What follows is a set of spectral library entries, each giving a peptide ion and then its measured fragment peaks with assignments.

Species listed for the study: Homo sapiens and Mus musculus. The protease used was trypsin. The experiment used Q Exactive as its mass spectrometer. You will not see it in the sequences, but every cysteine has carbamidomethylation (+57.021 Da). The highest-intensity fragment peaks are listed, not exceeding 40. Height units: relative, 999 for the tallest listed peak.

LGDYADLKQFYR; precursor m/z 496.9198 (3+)
136.0753; 999 [immonium Y] / 129.1021; 795 / 120.0807; 741 [immonium F] / 175.1186; 366 [y1] / 186.1234; 358
147.1125; 325 / 183.1123; 295 / 688.8356; 294 [y11^2 iso1] / 613.3096; 272 [y4] / 210.0243; 270
688.3347; 261 [y11^2] / 201.1230; 256 / 741.4020; 255 [y5] / 485.2510; 252 [y3] / 251.1017; 252 [int. DY-CO]
104.0527; 237 / 969.5168; 231 [y7] / 130.0862; 214 / 102.0550; 204 / 217.1368; 193
178.0527; 185 / 171.1122; 171 [b2] / 602.3115; 169 [y9^2] / 350.1331; 166 [int. DYA] / 757.3870; 164
143.1174; 162 [a2] / 487.7762; 157 / 854.4871; 149 [y6] / 336.1165; 144 [int. GDY] / 914.4819; 143
200.1384; 134 / 1040.5513; 133 [y8] / 913.4785; 130 / 504.2392; 129 / 110.0713; 120
375.1986; 120 / 157.0968; 119 / 185.1649; 119 / 234.0218; 114 / 279.0970; 110 [int. DY]
Conf.: 99%

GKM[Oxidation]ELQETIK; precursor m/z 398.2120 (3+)
129.1020; 999 [y1-H2O] / 274.1481; 698 / 147.1123; 556 [y1] / 601.3177; 540 [y5-NH3] / 265.1427; 356
462.2001; 340 [b4] / 157.1330; 331 / 490.2857; 329 [y4] / 130.0860; 298 [y1-NH3] / 101.0710; 249 [immonium Q]
242.1491; 240 [int. LQ] / 781.4893; 225 / 260.1959; 209 [y2] / 361.2436; 207 [y3] / 618.3444; 199 [y5]
102.0550; 166 [immonium E] / 233.1440; 164 / 391.2491; 162 / 472.2762; 160 [y4-H2O] / 186.1230; 154 [b2]
277.0839; 133 [int. M[Oxidation]E] / 187.1432; 132 / 583.3070; 121 / 444.1894; 119 [b4-H2O] / 297.1545; 110
217.6063; 103 / 213.0863; 98 / 410.2422; 90 / 244.1642; 89 / 129.0658; 88
575.2898; 86 [b5] / 185.1278; 79 / 600.3322; 75 [y5-H2O] / 342.1242; 72 / 455.3007; 68
288.1468; 64 [b5^2] / 390.1724; 64 / 409.2076; 62 / 300.6683; 59 [y5-H2O^2] / 511.2869; 58 [b5-CH4SO]
Conf.: 99%

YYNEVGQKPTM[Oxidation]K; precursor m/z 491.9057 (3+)
136.0753; 999 [immonium Y] / 299.1378; 251 [a2] / 129.1020; 130 [y1-H2O] / 244.0918; 124 [int. NE] / 805.4216; 97 [y7]
428.2495; 70 [y4-CH4SO] / 278.1128; 69 [int. YN] / 574.2914; 64 [y10^2] / 741.4235; 60 [y7-CH4SO] / 216.0973; 54 [int. NE-CO]
407.1538; 49 [int. YNE] / 119.0489; 48 / 904.4932; 41 [y8] / 343.1605; 39 [int. NEV] / 452.7495; 37 [y8^2]
403.2153; 36 [y7^2] / 147.0433; 36 / 542.2943; 35 [y10-CH4SO^2] / 327.1331; 32 [b2] / 840.4935; 32 [y8-CH4SO]
655.8212; 31 [y11^2] / 226.0820; 30 [int. NE-H2O] / 147.1124; 30 [y1] / 474.2379; 27 [y4-H2O] / 620.3467; 26 [y5]
102.0551; 25 [immonium E] / 420.7489; 23 [y8-CH4SO^2] / 565.7754; 23 [y10-NH3^2] / 130.0861; 22 [y1-NH3] / 623.8239; 22 [y11-CH4SO^2]
517.2703; 21 [y9^2] / 233.0908; 21 / 199.0706; 21 / 294.1467; 20 [y2] / 261.0858; 18
107.0492; 17 / 110.0710; 16 / 417.2542; 15 / 508.2673; 15 [y9-H2O^2] / 461.2031; 15
Conf.: 99%

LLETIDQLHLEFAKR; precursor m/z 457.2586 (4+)
199.1799; 999 [a2] / 628.8392; 792 [y10^2] / 450.7547; 443 [y7^2] / 763.4438; 433 [y6] / 187.1436; 389 [int. TI-CO]
900.5030; 368 [y7] / 215.1383; 353 [int. TI] / 685.3804; 311 [b6] / 650.3605; 308 [y5] / 175.1185; 295 [y1]
110.0712; 254 [immonium H] / 735.9070; 245 [y12^2] / 227.1749; 240 [b2] / 244.0923; 237 [int. DQ] / 562.8141; 236 [y9-NH3^2]
243.1332; 191 [int. LE] / 185.0918; 176 / 140.0701; 172 / 507.2970; 170 [y8^2] / 213.0863; 165 [int. ET-H2O]
521.3166; 163 [y4] / 571.3232; 163 [y9^2] / 102.0551; 144 [immonium E] / 251.1494; 140 [int. LH] / 325.2113; 121
101.0708; 114 [immonium Q] / 562.3201; 113 [y9-H2O^2] / 357.1749; 113 [int. IDQ] / 178.0527; 101 / 1013.5907; 91 [y8]
120.0807; 88 [immonium F] / 494.2325; 88 [int. DQLH] / 280.1651; 87 / 620.3278; 86 [y10-NH3^2] / 129.1023; 75
308.1589; 72 / 374.2506; 70 [y3] / 223.1542; 70 [int. LH-CO] / 231.0961; 65 [int. ET] / 203.1017; 65 [int. ET-CO]
Conf.: 99%

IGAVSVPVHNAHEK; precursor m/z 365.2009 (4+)
466.2393; 999 [y8^2] / 169.1330; 843 [int. VP-CO] / 368.1792; 744 [y6^2] / 110.0712; 649 [immonium H] / 311.1678; 540
735.3507; 514 [y6] / 547.3179; 458 / 129.1020; 385 [y1-H2O] / 159.1124; 345 [int. VS-CO] / 598.2927; 330 [y5]
197.1281; 323 [int. VP] / 157.1330; 316 / 448.2495; 309 / 297.1537; 307 / 240.1335; 300
101.0709; 285 [int. GA-CO] / 258.1440; 279 [y2-H2O] / 171.1123; 278 [b2] / 417.7133; 255 [y7^2] / 143.1176; 237 [a2]
187.1074; 232 [int. VS] / 147.1124; 222 [y1] / 242.1491; 209 [b3] / 931.4726; 200 [y8] / 185.1280; 199
129.0656; 191 [int. GA] / 410.2394; 187 [b5-H2O] / 175.1184; 171 / 130.0858; 161 [y1-NH3] / 276.1540; 160 [y2]
329.1809; 158 / 413.2124; 157 [y3] / 484.2518; 155 [y4] / 315.1642; 148 [int. GAVS] / 136.0754; 141
323.1449; 140 [int. HNA] / 359.1734; 134 [y6-H2O^2] / 422.7048; 129 / 311.4960; 126 / 237.1344; 123 [int. VH]
Conf.: 99%